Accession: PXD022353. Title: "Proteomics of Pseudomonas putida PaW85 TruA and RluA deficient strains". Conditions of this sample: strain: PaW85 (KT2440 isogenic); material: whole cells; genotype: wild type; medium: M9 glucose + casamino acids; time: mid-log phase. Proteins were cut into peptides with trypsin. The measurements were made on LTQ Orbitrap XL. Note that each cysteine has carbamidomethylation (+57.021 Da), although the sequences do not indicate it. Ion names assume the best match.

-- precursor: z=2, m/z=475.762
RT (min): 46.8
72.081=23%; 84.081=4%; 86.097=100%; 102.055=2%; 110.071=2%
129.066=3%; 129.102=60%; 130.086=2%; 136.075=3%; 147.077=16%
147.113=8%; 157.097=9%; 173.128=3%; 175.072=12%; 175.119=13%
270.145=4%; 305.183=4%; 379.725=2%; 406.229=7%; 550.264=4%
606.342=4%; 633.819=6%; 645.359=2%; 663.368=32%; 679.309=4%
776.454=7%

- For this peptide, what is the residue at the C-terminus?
  K, that is, lysine.

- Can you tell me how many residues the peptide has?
  Its length is 10 residues.

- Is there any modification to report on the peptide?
  No, nothing to report.

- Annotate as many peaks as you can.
  147.113 y1+ +K | 305.183 y3+ +TG | 406.229 y4+ +T | 606.342 y6+ +TV | 663.368 y7+ +G | 776.454 y8+ +L | 175.072 b2+ +SS | 129.102 y1-H2O+ | 130.086 y1-NH3+ | 645.359 y7-H2O+ | 379.725 y8-H2O++ | 270.145 b3-H2O+ | 147.077 a2+ | 72.081 immonium V | 84.081 immonium K-NH3 | 86.097 immonium L/I

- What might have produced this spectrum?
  {"SSLGTVTTGK": "99%"}

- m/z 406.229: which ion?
  m/z 406.229 = y4+; the last 4 residues (TTGK), charge 1+.

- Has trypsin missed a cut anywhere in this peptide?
  Missed sites: 0.

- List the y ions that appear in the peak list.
  y1, y3, y4, y6, y7 and y8.

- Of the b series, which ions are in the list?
  b2.